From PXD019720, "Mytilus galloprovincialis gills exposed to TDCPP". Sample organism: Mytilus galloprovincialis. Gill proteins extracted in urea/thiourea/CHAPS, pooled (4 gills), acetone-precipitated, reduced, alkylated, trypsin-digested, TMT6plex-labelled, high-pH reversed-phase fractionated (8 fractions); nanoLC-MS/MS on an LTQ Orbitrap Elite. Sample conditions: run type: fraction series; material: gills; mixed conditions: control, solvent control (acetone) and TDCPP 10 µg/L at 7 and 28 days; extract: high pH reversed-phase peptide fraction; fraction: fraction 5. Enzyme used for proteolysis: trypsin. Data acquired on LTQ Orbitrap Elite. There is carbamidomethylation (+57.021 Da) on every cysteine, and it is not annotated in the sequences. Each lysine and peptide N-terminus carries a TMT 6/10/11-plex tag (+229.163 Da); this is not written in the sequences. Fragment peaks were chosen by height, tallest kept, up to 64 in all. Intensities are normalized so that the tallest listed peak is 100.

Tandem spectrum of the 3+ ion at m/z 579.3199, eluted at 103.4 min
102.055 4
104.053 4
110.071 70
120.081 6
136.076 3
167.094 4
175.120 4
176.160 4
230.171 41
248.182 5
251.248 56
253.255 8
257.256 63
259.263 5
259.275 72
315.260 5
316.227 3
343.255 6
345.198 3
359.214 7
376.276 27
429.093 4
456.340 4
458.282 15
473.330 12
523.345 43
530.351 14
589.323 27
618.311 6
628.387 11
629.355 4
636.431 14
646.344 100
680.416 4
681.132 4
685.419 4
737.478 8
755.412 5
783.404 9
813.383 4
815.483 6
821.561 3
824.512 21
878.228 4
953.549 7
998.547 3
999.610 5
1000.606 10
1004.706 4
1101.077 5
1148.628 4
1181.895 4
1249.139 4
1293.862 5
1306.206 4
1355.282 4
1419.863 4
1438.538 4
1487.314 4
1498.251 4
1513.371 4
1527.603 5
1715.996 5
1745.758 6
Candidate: EVMGHESTLFK, 99%
Elemental formula: C72[13C]8H128N16[15N]2O22S; Intensity explained: 50%; Backbone bonds with an ion: 10 of 10; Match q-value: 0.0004; From protein: Actin-modulator (MGAL_10B082711, A0A8B6HGI4); Position in protein: 130-140; Taxon: Mytilus galloprovincialis; Precursor neutral mass: 1734.938 Da; Order not shown by the fragments: none
Peak assignments:
102.055 4 imm(E)
104.053 4 imm(M)
110.071 70 imm(H)
120.081 6 imm(F)
136.076 3 n/a
167.094 4 n/a
175.120 4 n/a
176.160 4 n/a
230.171 41 intact tag
248.182 5 n/a
251.248 56 n/a
253.255 8 n/a
257.256 63 n/a
259.263 5 n/a
259.275 72 n/a
315.260 5 n/a
316.227 3 n/a
343.255 6 n/a
345.198 3 n/a
359.214 7 b1
376.276 27 y1
429.093 4 n/a
456.340 4 n/a
458.282 15 b2
473.330 12 n/a
523.345 43 y2
530.351 14 n/a
589.323 27 b3
618.311 6 n/a
628.387 11 n/a
629.355 4 n/a
636.431 14 y3
646.344 100 b4
680.416 4 n/a
681.132 4 n/a
685.419 4 n/a
737.478 8 y4
755.412 5 a5
783.404 9 b5
813.383 4 n/a
815.483 6 n/a
821.561 3 n/a
824.512 21 y5
878.228 4 n/a
953.549 7 y6
998.547 3 n/a
999.610 5 n/a
1000.606 10 n/a
1004.706 4 n/a
1101.077 5 n/a
1148.628 4 n/a
1181.895 4 n/a
1249.139 4 n/a
1293.862 5 n/a
1306.206 4 n/a
1355.282 4 n/a
1419.863 4 n/a
1438.538 4 n/a
1487.314 4 n/a
1498.251 4 n/a
1513.371 4 n/a
1527.603 5 n/a
1715.996 5 n/a
1745.758 6 n/a